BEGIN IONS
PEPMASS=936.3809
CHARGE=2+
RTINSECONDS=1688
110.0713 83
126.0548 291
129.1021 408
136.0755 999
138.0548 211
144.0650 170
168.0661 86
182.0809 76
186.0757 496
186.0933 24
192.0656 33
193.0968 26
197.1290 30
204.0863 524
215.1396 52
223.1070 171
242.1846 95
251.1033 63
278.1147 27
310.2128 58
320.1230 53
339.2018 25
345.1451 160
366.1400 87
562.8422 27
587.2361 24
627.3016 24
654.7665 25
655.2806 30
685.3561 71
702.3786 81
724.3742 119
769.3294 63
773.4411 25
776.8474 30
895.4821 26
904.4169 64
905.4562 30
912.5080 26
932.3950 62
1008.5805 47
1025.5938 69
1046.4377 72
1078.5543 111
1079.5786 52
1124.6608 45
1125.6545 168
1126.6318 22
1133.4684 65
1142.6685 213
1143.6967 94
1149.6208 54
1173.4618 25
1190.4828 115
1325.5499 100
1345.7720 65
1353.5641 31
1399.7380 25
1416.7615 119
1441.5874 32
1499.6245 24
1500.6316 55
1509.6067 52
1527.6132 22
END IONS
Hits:
- YDRGYNYNSGYSSYY (0.99)
PTMs: none | Elemental formula: C85H106N20O29 | Precursor error: +2.0 ppm | Intensity explained: 30% | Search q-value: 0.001 | From protein: Keratin-associated protein 19-2-like isoform X1 (LOC103514844, A0A1S4EIP7) | Protein's organism: Diaphorina citri
Labelled peaks: 136.0755 is Imm-Y, 182.0809 is y1, 251.1033 is a2, 345.1451 is y2, 587.2361 is b10-NH3 2+, 655.2806 is b5, 769.3294 is b6, 932.3950 is b7, 1046.4377 is b8, 1133.4684 is b9, 1173.4618 is b10-NH3, 1190.4828 is b10, 1325.5499 is a11, 1353.5641 is b11, 1499.6245 is a13, 1509.6067 is b13-H2O, 1527.6132 is b13

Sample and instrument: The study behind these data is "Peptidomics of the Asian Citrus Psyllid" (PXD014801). Source species: Diaphorina citri. No digest: the peptides were measured without adding a protease. The mass spectrometer was Orbitrap Fusion Lumos.